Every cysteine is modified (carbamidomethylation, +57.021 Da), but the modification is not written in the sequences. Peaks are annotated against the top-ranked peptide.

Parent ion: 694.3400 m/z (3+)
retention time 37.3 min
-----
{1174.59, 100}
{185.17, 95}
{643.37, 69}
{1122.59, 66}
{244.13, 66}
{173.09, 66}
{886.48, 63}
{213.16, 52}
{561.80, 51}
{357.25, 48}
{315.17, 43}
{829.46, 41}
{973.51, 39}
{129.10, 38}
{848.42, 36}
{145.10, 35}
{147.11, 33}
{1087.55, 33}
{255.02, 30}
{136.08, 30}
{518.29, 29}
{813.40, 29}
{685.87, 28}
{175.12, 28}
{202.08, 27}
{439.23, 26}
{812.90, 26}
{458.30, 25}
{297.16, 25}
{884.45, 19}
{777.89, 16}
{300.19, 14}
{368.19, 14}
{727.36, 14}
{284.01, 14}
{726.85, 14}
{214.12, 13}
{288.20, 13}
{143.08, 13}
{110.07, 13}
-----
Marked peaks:
- y9, 1122.59
- b3, 244.13
- b2, 173.09
- y9++, 561.80
- b4, 315.17
- y15++, 848.42
- a2, 145.10
- y4, 518.29
- y14++ 13C, 813.40
- y1, 175.12
- b6-H2O, 439.23
- y14++, 812.90
- b4-H2O, 297.16
- b5-H2O, 368.19
- y12++ 13C, 727.36
- y12++, 726.85
- internal AAA, 214.12
- y2, 288.20
- immonium H, 110.07
Match: TAAAAAATSQDPEQHLTELR
Est. probability: 0.90
Calculated mass: 2080.0185 Da
Error: -9.8 ppm
Matched intensity: 42%
Bond coverage: 10 of 19
Order taken from the database: T1-A2, A7-T8, S9-D11, P12-L16, T17-E18

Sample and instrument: The origin of the sample is Homo sapiens. Fragmented using HCD.